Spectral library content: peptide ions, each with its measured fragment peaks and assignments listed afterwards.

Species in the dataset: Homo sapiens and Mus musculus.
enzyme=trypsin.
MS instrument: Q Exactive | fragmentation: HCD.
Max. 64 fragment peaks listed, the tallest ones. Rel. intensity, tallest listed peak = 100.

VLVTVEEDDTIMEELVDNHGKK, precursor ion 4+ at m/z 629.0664
102.055, 40 = immonium E
104.053, 20 = immonium M
120.081, 16
129.102, 22 = y1-H2O
130.086, 11 = y1-NH3
136.076, 11
147.113, 24 = y1
173.129, 65 = int VT-CO
183.113, 16 = int VT-H2O
185.165, 99 = a2
187.144, 20 = int TI-CO
193.097, 10
201.123, 50 = int VT
213.160, 100 = b2
215.139, 21 = int TI
217.137, 15
227.066, 10
229.119, 17 = int VE
233.095, 19 = int ME-CO
241.082, 22 = int EE-H2O
259.094, 19 = int EE
261.091, 30 = int ME
267.207, 9
282.181, 23
296.197, 13 = int LVT-H2O
312.228, 19 = b3
314.208, 10 = int LVT
330.164, 14 = int TVE
332.109, 10 = int DDT
332.228, 15 = y3
354.168, 14
390.133, 28 = int MEE
395.265, 42 = b4-H2O
413.277, 27 = b4
443.139, 15
455.757, 11 = y8²⁺
469.288, 9 = y4
483.210, 9
494.334, 20 = b5-H2O
503.219, 10 = int IMEE
511.273, 11 = y9-H2O²⁺
520.282, 16 = y9²⁺
572.182, 9
575.797, 19 = y10-H2O²⁺
583.331, 27 = y5
584.802, 30 = y10²⁺
641.811, 9 = y11-NH3²⁺
650.322, 77 = y11²⁺
698.356, 42 = y6
706.866, 26 = y12²⁺
757.391, 11 = y13²⁺
757.893, 11 = y13²⁺ 13C
797.426, 41 = y7
814.902, 11 = y14²⁺
850.489, 11
872.415, 14 = y15²⁺
910.518, 21 = y8
936.932, 13 = y16²⁺
992.449, 10 = y17-H2O²⁺
1001.457, 9 = y17²⁺
1022.523, 9 = y9-NH3
1039.551, 21 = y9
1168.594, 20 = y10
1299.636, 22 = y11
Match confidence: firm

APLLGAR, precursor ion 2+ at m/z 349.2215
110.071, 100
112.087, 3 = immonium R-NH3
115.087, 3
116.071, 2
120.081, 8
129.102, 9
130.087, 5
136.076, 4
138.066, 6
141.102, 25 = a2
147.113, 10
158.092, 9 = y1-NH3
162.103, 9
166.061, 19
169.097, 23 = b2
173.128, 3
175.119, 31 = y1
178.134, 7
183.149, 32
185.165, 16
189.114, 3
199.181, 4
206.129, 3
207.125, 10
210.142, 3
211.119, 3
211.143, 17
213.159, 5
217.108, 2
223.155, 35
229.130, 5 = y2-NH3
235.119, 42
239.114, 6
246.156, 82 = y2
249.625, 23
251.150, 31
253.093, 6
280.670, 3
282.182, 6 = b3
286.151, 7 = y3-NH3
300.148, 18
303.178, 33 = y3
308.089, 67
310.836, 4
313.703, 41 = y6²⁺
316.838, 17
317.173, 10
332.208, 13
344.156, 3
352.178, 3
354.140, 5
361.183, 35
399.237, 4 = y4-NH3
406.223, 4
416.262, 70 = y4
433.256, 4
451.265, 3
453.209, 3
474.753, 2
498.241, 13
529.346, 61 = y5
599.290, 24
626.398, 9 = y6
698.358, 21
Match confidence: firm

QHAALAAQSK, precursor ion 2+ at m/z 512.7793
101.071, 9 = a1
110.071, 29 = immonium H
129.102, 33 = y1-H2O
130.087, 14 = y1-NH3
136.076, 7
147.113, 30 = y1
175.119, 8
180.102, 17
181.108, 6 = int HA-CO
209.104, 9 = int HA
216.098, 5 = int QS
216.134, 10 = y2-H2O
220.119, 30
221.103, 40
234.145, 42 = y2
237.123, 5
238.128, 6 = a2
244.165, 9
246.182, 7
248.114, 42 = b2-H2O
248.185, 5
249.098, 100 = b2-NH3
253.093, 22
256.165, 8 = int AAL
261.127, 5
265.118, 7
266.124, 23 = b2
292.140, 5
301.187, 5
319.152, 11 = b3-H2O
320.135, 41 = b3-NH3
327.203, 9 = int AALA
337.162, 8 = b3
344.193, 9 = y3-H2O
345.176, 13 = y3-NH3
362.203, 12 = y3
363.172, 6
364.125, 5
382.136, 6
390.189, 8 = b4-H2O
391.172, 40 = b4-NH3
398.247, 6
433.241, 21 = y4
448.752, 19 = y9²⁺
476.265, 5
477.251, 5
486.262, 4 = y5-H2O
494.276, 5
494.770, 7
495.271, 14
495.761, 6
503.274, 8 = b5-H2O
503.775, 68 = precursor-H2O²⁺
504.273, 84 = y5
504.768, 9
574.312, 11 = b6-H2O
575.294, 14 = b6-NH3
617.362, 22 = y6
645.349, 8 = b7-H2O
646.337, 6
688.398, 34 = y7
759.437, 56 = y8
763.395, 12
773.401, 8 = b8-H2O
Match confidence: firm

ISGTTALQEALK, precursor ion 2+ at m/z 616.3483
101.071, 7 = immonium Q
110.072, 9
120.081, 20
129.102, 26 = y1-H2O
130.086, 26 = y1-NH3
136.076, 26
147.113, 45 = y1
159.076, 11 = int GT
173.129, 89 = a2
175.121, 13
181.098, 7
183.113, 8 = b2-H2O
185.092, 13
200.103, 7
201.088, 7 = int EA
201.124, 79 = b2
218.113, 7
228.098, 11 = int SGT-H2O
230.077, 27
240.135, 24 = b3-H2O
242.114, 11
242.150, 13 = int LQ
246.108, 12 = int SGT
258.145, 10 = b3
260.197, 20 = y2
311.135, 14 = int QEA-H2O
313.188, 8 = int ALQ
314.172, 11 = int EAL
318.178, 14
329.147, 19 = int QEA
331.235, 20 = y3
343.161, 21
359.193, 11 = b4
400.184, 14
416.261, 10
417.247, 8
418.193, 9
424.221, 8
428.252, 8 = y8-H2O²⁺
442.226, 17 = b5-H2O
460.279, 26 = y4
469.770, 8
478.775, 9 = y9-H2O²⁺
498.281, 11
507.286, 12 = y10-H2O²⁺
513.265, 16 = b6-H2O
531.275, 8 = b6
541.795, 11
550.801, 13 = y11-H2O²⁺
571.313, 11 = y5-NH3
588.337, 30 = y5
701.423, 58 = y6
727.410, 7
772.459, 60 = y7
791.407, 12
826.473, 8
859.417, 7
873.507, 60 = y8
890.475, 11
974.555, 16 = y9
1013.565, 8 = y10-H2O
1031.573, 79 = y10
1100.600, 14 = y11-H2O
1118.605, 100 = y11
Match confidence: firm